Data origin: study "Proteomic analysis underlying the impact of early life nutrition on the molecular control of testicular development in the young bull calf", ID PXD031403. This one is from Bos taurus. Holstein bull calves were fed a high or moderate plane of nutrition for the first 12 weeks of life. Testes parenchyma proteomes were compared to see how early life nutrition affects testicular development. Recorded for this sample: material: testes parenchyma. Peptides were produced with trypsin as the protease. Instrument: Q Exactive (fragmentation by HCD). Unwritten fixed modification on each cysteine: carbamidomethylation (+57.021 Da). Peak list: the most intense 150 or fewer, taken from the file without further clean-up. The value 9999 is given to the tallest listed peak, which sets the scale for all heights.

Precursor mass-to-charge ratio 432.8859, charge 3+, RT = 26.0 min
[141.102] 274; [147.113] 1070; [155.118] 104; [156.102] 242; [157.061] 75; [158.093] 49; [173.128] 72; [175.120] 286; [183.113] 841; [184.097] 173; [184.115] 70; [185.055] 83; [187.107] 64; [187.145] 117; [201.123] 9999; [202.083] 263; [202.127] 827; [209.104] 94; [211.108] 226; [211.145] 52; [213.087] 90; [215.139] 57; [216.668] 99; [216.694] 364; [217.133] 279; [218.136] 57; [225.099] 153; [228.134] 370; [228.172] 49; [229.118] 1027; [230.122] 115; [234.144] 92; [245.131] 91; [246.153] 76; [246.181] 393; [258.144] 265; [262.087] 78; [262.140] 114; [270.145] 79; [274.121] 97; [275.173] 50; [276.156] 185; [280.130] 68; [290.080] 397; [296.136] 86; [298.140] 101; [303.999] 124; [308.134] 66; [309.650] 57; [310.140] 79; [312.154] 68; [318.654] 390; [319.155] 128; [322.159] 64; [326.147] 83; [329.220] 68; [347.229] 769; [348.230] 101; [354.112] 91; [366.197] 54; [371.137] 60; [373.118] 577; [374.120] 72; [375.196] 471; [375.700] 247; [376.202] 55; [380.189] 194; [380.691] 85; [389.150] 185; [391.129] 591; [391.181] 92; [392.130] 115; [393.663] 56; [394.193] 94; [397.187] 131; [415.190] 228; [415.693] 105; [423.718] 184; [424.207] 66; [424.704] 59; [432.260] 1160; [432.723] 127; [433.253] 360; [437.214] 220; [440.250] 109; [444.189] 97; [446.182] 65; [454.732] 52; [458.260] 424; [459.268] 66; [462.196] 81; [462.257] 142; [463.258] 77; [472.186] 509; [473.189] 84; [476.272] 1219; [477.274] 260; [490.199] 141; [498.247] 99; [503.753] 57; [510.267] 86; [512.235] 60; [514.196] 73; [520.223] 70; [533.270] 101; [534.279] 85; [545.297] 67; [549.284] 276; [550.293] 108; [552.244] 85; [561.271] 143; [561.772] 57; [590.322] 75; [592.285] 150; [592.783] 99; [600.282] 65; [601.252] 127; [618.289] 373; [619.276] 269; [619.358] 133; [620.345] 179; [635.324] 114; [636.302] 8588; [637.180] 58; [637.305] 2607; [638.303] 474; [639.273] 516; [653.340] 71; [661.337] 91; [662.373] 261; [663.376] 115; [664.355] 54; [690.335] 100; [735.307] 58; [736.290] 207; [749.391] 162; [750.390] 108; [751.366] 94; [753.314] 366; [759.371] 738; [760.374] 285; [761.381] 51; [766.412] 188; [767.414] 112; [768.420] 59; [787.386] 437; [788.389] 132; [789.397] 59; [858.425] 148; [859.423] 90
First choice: LTSHAPGLEDEK (prob. 90%)
Modified residues: none | Molecular formula: C55H89N15O21 | Calculated mass: 1295.6357 Da | Matched intensity: 7% | Cleavages seen: 10 of 11 | Measured neutral mass: 1295.636 Da
Peaks accounted for: 147.113 = y1, 787.386 = y7, 258.144 = y2-18, 276.156 = y2, 592.285 = y11^2+, 858.425 = y8, 788.389 = y7 M+1, 187.145 = a2, 690.335 = y6, 592.783 = y11^2+ M+1, 498.247 = y9^2+, 394.193 = y7^2+, 391.181 = y3, 859.423 = y8 M+1, 510.267 = b5, 520.223 = y4, 789.397 = y7 M+2, 215.139 = b2